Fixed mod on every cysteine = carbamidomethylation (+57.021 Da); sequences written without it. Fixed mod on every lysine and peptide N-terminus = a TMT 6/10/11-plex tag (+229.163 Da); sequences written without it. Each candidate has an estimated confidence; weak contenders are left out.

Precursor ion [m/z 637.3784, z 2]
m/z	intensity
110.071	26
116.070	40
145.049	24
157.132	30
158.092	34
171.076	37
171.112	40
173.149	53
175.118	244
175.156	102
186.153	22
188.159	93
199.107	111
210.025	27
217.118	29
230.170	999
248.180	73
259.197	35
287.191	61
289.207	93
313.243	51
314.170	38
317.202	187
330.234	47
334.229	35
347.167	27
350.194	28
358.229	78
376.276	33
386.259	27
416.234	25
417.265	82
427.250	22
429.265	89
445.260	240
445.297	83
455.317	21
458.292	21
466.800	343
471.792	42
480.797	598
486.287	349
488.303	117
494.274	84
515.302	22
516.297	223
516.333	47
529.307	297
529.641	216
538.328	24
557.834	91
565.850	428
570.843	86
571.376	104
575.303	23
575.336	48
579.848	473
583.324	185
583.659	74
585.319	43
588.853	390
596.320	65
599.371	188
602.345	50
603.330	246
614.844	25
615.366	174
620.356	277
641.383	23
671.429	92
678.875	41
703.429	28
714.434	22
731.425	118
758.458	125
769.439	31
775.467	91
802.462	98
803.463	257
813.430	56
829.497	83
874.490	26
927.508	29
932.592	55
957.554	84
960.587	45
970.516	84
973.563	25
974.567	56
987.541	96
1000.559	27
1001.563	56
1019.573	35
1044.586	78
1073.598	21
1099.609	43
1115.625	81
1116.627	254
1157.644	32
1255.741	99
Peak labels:
116.070: y1
217.118: y2
314.170: y3
671.429: y4
758.458: y5
829.497: y6
957.554: y7
317.202: b1
445.260: b2
516.297: b3
603.330: b4
960.587: b5
480.797: b5(2+)
579.848: b7(2+)
199.107: y2-18
427.250: b2-18
585.319: b4-18
471.792: b5-18(2+)
570.843: b7-18(2+)
289.207: a1
417.265: a2
488.303: a3
575.336: a4
932.592: a5
516.333: int. ASK
230.170: whole tag
Leading candidate: SQASKPTP - 99%
Modifications: only the fixed ones
Molecular formula: C50[13C]8H98N12[15N]2O17
Precursor mass error: -1.6 ppm
Explained intensity: 39%
Bond coverage: 7 of 7
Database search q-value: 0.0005
Neutral mass: 1272.742 Da
Order taken from the database: none

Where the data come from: The sample was taken from Mus musculus. Conditions of this sample: strain: C57BL/6J; genotype: wild type. Enzymatic digestion was performed using trypsin. Mass spectrometer: Orbitrap Fusion Lumos.